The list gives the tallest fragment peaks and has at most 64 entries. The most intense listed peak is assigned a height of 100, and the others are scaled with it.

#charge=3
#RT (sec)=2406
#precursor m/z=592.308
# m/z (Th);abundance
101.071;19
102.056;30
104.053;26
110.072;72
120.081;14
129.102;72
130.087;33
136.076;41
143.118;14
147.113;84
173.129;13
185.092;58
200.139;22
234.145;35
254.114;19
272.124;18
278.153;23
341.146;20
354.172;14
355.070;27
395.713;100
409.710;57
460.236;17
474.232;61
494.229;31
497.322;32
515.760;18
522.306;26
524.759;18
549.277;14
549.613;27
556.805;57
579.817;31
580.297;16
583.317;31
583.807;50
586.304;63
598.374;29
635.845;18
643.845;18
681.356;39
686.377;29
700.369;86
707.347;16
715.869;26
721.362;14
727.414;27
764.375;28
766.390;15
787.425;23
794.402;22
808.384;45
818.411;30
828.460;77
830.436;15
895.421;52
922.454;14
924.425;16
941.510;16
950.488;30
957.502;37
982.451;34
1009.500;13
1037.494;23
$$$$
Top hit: VMRFFHETETPRPK
Assignment confidence: firm
PTMs: none; Formula: C80H123N23O21S; Explained intensity: 40%; Backbone bonds with an ion: 8 of 13; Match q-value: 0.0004; Protein: NADH dehydrogenase [ubiquinone] 1 alpha subcomplex subunit 6 (Ndufa6, Q9CQZ5); Specificity: one end was not made by the enzyme; Residues whose order the peaks leave open: V1-F5, P11-R12
Fragment assignments:
147.113,y1
497.322,y4
598.374,y5
727.414,y6
828.460,y7
957.502,y8
681.356,b5
818.411,b6
409.710,b6++
474.232,b7++
524.759,b8++
766.390,b12++
129.102,y1-H2O
130.087,y1-NH3
515.760,b8-H2O++
586.304,precursor-H2O+++
102.056,immonium E
104.053,immonium M
110.072,immonium H
120.081,immonium F

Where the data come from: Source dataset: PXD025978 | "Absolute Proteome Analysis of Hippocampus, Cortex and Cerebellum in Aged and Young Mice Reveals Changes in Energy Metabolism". Species: Mus musculus. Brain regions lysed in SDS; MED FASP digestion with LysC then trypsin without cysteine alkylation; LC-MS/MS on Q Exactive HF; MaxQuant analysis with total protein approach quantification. The sample: strain: C57BL/10J; extract: SDS lysate, MED FASP LysC and trypsin digest. For digestion, trypsin was used. Peptides were fragmented with HCD and the spectra were recorded on Q Exactive HF.